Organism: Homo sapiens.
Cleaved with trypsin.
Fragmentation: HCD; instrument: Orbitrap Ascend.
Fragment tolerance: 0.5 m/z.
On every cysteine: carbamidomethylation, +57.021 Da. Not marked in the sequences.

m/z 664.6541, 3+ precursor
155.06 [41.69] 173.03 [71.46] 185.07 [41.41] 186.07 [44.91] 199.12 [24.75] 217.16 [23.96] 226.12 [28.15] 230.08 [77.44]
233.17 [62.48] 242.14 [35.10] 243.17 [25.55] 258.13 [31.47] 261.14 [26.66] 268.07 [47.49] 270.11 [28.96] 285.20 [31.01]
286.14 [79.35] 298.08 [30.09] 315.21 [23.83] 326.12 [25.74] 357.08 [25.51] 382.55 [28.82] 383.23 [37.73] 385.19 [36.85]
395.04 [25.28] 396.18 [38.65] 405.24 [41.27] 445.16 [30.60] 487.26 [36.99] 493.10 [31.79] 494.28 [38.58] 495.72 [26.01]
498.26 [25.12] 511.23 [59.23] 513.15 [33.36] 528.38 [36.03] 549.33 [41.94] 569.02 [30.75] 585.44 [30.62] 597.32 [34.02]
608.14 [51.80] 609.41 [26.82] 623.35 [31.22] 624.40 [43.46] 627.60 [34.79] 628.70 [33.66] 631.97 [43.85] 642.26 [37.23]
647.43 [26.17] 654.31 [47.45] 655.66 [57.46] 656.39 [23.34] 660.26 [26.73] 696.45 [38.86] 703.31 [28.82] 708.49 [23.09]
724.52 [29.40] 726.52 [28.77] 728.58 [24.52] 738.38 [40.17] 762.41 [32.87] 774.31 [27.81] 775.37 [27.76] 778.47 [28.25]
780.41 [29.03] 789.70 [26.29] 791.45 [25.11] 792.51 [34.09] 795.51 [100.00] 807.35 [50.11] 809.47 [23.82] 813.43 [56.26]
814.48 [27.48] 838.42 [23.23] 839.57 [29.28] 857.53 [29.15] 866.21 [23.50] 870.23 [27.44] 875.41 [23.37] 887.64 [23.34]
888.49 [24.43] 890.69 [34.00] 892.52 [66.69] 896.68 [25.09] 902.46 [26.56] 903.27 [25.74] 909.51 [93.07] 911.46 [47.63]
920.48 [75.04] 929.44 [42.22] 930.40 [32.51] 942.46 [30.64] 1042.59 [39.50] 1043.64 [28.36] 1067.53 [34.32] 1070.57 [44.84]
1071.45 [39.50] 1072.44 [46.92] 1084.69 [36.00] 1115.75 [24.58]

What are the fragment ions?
{"795.51": "y7", "909.51": "y8", "920.48": "b7", "233.17": "a2", "511.23": "y4", "268.07": "y2", "1072.44": "y9", "624.40": "y5", "155.06": "y1", "738.38": "y6", "383.23": "y3", "724.52": "y12(2+)", "778.47": "y7-17", "774.31": "b6-18", "261.14": "b2", "902.46": "b7-18"}

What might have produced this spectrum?
LFFHCSQYNGNLQDLK[Label:13C(6)15N(2)] [firm, 99%]

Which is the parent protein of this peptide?
Cold shock domain-containing protein E1 (CSDE1, O75534), residues 49 to 64.